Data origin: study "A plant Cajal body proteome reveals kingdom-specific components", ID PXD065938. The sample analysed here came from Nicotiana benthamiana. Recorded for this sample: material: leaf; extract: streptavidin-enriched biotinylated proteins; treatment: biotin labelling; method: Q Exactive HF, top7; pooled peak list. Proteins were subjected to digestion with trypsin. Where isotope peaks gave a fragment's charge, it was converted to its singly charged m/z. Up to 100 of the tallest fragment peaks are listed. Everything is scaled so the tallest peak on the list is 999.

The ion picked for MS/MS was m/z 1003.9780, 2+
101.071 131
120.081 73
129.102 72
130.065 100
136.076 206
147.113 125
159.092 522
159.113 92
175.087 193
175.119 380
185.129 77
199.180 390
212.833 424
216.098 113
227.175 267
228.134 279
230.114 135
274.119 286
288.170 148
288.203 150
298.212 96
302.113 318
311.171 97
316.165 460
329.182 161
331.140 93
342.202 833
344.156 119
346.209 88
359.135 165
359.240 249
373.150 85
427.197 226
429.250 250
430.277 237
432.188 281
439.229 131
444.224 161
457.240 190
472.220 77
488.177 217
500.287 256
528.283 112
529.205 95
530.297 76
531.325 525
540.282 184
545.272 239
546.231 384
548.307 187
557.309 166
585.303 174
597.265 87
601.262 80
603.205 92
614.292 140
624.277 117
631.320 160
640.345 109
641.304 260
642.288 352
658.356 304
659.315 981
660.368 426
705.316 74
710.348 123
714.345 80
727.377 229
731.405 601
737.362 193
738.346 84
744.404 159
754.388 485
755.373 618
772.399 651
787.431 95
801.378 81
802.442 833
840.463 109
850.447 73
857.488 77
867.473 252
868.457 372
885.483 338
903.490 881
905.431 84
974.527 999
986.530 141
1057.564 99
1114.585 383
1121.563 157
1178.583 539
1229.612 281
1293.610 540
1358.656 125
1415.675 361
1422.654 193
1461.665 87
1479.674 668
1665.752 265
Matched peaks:
imm W	159.092
y1	175.119
int. AL	185.129
a2	199.180
b2	227.175
int. DW-CO	274.119
y2	288.203
int. DW	302.113
b3	342.202
int. DWG	359.135
y3	359.240
int. WGE	373.150
y4	430.277
int. LDWG	472.220
int. DWGE	488.177
a4	500.287
b4	528.283
y5	531.325
a5	557.309
b5	585.303
y6	660.368
b6	714.345
y7	731.405
y8	802.442
y9-H2O	885.483
y9	903.490
y10	974.527
y11-CH4SO	1057.564
y12-CH4SO	1114.585
y11	1121.563
y12	1178.583
y13-CH4SO	1229.612
y13	1293.610
y14-CH4SO	1358.656
y15-CH4SO	1415.675
y14	1422.654
y15-H2O	1461.665
y15	1479.674
y16	1665.752
First choice: LLDWGEDGM[+15.9949]ATAAETAALR
Match confidence: 99%
Lower-ranked matches: none in contention
PTMs: oxidation on M9
Elemental formula: C85H135N23O31S
Calculated mass: 2005.9415 Da
Intensity explained: 52%
Bond coverage: 17 of 18
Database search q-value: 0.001